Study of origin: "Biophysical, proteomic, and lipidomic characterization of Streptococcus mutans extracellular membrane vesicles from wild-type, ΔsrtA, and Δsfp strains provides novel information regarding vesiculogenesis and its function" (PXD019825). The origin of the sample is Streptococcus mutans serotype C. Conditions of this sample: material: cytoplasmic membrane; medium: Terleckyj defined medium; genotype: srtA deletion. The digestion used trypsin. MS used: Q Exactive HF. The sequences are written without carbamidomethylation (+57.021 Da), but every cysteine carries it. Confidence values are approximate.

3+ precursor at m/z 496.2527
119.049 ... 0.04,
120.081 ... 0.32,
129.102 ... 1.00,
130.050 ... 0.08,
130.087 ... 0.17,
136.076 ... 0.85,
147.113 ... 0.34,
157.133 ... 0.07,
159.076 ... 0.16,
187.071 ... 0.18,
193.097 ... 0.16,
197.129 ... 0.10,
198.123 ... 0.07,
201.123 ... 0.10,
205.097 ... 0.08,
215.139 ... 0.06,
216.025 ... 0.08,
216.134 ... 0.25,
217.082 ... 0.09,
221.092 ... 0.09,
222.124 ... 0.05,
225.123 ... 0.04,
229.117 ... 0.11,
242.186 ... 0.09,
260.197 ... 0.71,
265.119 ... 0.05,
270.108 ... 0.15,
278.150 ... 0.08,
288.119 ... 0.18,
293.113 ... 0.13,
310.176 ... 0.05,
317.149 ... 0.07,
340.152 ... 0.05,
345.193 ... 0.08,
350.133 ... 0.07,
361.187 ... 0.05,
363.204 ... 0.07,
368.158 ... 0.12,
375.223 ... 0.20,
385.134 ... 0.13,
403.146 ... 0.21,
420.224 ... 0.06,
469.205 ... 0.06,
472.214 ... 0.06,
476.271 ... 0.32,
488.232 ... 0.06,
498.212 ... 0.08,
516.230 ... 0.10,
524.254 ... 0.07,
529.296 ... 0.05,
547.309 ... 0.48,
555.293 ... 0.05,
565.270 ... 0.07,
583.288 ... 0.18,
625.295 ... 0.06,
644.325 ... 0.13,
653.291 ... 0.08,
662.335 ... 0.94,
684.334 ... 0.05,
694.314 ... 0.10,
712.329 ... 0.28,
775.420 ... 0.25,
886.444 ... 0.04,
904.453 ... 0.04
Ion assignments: 147.113 y(1) +K | 260.197 y(2) +L | 375.223 y(3) +D | 476.271 y(4) +T | 547.309 y(5) +A | 662.335 y(6) +D | 775.420 y(7) +L | 904.453 y(8) +E | 216.134 b(2) +SK | 363.204 b(3) +F | 420.224 b(4) +G | 583.288 b(5) +Y | 712.329 b(6) +E | 129.102 y(1)-H2O | 130.087 y(1)-NH3 | 242.186 y(2)-H2O | 529.296 y(5)-H2O | 644.325 y(6)-H2O | 886.444 y(8)-H2O | 198.123 b(2)-H2O | 345.193 b(3)-H2O | 694.314 b(6)-H2O | 555.293 a(5) | 684.334 a(6) | 159.076 internal DA-CO | 187.071 internal DA | 193.097 internal GY-CO | 201.123 internal LD-CO | 205.097 internal FG | 217.082 internal TD | 221.092 internal GY | 229.117 internal LD | 265.119 internal YE-CO | 270.108 internal DAT-H2O | 288.119 internal DAT | 293.113 internal YE | 350.133 internal GYE | 368.158 internal FGY | 403.146 internal DATD | 120.081 Imm-F | 136.076 Imm-Y
Candidate peptides: {"SKFGYELDATDLK": "high"}
Molecular formula: C67H103N15O23
Theoretical neutral mass: 1485.7351 Da
Precursor mass error: +0.8 ppm
Explained intensity: 85%
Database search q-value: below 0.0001
Species: Streptococcus mutans
Order taken from the database: S1-K2